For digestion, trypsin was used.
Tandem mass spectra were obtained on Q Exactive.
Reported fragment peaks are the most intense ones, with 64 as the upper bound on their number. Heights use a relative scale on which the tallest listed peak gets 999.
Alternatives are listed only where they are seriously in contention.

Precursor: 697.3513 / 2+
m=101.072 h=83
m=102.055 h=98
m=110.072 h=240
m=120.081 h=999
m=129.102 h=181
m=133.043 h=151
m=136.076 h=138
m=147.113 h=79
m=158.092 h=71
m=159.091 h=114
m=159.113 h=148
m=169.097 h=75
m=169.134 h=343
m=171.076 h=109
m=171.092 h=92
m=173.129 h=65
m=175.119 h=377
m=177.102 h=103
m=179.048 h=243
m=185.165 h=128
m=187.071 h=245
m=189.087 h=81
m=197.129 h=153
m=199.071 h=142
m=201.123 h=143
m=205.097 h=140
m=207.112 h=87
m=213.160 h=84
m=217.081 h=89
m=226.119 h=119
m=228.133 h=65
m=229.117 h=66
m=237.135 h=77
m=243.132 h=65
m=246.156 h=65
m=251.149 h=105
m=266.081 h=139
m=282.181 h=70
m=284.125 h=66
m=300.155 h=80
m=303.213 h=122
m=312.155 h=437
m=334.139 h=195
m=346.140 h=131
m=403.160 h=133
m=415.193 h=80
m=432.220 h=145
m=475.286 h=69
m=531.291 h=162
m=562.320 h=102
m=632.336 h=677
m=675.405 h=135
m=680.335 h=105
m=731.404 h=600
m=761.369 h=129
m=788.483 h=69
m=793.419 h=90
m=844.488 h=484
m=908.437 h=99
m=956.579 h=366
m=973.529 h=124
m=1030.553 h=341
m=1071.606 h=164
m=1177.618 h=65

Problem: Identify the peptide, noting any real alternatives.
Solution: ESFGELVTVQER
Est. probability: 0.99

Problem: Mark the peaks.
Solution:
ion	m/z
Imm-Q	101.072
a1	102.055
Imm-F	120.081
y1-NH3	158.092
internal VT-CO	173.129
y1	175.119
internal FG-CO	177.102
internal LV-CO	185.165
internal GE	187.071
a2	189.087
b2-H2O	199.071
internal VT	201.123
internal FG	205.097
internal LV	213.160
b2	217.081
internal VQ	228.133
internal EL	243.132
internal GEL	300.155
internal FGE	334.139
b3-H2O	346.140
b4-H2O	403.160
y3-NH3	415.193
y3	432.220
y4	531.291
y5	632.336
y6	731.404
y7	844.488
y8	973.529
y9	1030.553
y10	1177.618

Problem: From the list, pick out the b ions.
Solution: b2.

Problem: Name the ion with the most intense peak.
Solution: The ion Imm-F accounts for m/z 120.081: the immonium ion of phenylalanine.

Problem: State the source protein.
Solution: Glutathione S-transferase-4 (gst-4, A7UWV5), residues 213 to 224.